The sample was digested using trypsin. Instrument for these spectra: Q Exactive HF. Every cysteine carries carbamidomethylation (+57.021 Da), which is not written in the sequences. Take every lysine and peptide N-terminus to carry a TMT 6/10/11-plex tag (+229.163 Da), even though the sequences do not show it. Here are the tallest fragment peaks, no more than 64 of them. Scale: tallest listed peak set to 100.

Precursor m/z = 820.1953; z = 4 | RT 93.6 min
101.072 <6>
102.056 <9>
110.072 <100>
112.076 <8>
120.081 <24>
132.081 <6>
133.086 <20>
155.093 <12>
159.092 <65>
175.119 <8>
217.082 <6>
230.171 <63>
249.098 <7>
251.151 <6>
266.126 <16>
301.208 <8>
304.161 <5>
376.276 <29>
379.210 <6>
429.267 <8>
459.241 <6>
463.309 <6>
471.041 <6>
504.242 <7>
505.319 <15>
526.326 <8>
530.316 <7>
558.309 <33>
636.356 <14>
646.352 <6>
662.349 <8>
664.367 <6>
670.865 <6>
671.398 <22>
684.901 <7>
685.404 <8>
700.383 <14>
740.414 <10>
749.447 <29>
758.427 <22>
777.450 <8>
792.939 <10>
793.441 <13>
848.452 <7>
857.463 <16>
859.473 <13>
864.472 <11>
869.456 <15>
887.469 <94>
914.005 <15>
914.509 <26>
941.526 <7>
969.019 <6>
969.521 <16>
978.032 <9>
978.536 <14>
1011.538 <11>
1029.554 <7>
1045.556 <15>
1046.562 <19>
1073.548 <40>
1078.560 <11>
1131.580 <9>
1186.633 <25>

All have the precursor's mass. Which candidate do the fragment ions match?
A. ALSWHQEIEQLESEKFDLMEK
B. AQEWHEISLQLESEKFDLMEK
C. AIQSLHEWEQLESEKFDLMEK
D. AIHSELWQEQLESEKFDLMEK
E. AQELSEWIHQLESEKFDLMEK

E, which is AQELSEWIHQLESEKFDLMEK.

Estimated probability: 99%
Matched peaks: 376.276 is y1 | 505.319 is y2 | 636.356 is y3 | 749.447 is y4 | 864.472 is y5 | 1011.538 is y6 | 684.901 is y7++ | 792.939 is y9++ | 857.463 is y10++ | 914.005 is y11++ | 978.032 is y12++ | 1046.562 is y13++ | 301.208 is b1 | 429.267 is b2 | 558.309 is b3 | 671.398 is b4 | 758.427 is b5 | 887.469 is b6 | 1073.548 is b7 | 1186.633 is b8 | 662.349 is b9++ | 848.452 is y10-H2O++ | 969.019 is y12-H2O++ | 969.521 is y12-NH3++ | 740.414 is b5-H2O | 869.456 is b6-H2O | 530.316 is a3 | 859.473 is a6 | 1045.556 is a7 | 217.082 is internal SE | 251.151 is internal IH | 266.126 is internal HQ | 379.210 is internal IHQ | 101.072 is immonium Q | 102.056 is immonium E | 110.072 is immonium H | 120.081 is immonium F | 159.092 is immonium W | 230.171 is tag ion | 685.404 is y7++ M+1 | 793.441 is y9++ M+1 | 914.509 is y11++ M+1 | 978.536 is y12++ M+1
Probable co-eluting peptide: FTWLFENCPMGSLAAESIR (3+), giving 175.119 is y1 | 646.352 is y6 | 664.367 is b3 | 777.450 is b4 | 1131.580 is y11